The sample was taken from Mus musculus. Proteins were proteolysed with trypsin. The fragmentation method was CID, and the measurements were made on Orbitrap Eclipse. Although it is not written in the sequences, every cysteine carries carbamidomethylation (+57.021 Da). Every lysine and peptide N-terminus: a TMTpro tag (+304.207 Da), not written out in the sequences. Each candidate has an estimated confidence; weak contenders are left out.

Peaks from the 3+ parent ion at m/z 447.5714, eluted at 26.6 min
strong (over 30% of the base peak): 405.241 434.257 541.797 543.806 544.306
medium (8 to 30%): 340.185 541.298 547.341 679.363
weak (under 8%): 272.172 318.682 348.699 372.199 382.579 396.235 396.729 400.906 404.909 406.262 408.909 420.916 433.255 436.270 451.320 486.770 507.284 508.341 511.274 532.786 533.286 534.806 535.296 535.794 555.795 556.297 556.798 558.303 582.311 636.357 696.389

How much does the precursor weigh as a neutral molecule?
1339.692 Da. Working: subtract the proton mass 1.00728 from the m/z, then multiply by 3.

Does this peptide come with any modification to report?
Yes, namely phosphorylation on S7.

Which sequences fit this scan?
EIPARQS(ph)R - 99%

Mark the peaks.
348.699 y6-H3PO4++ | 372.199 y3-H3PO4 | 405.241 y7-H3PO4++ | 406.262 a1 | 434.257 b1 | 436.270 b5++ | 534.806 b7-H3PO4++ | 547.341 b2 | 696.389 y6-H3PO4

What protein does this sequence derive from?
Rap guanine nucleotide exchange factor (GEF) 6 (Rapgef6, Q5NCJ1), residues 132 to 139.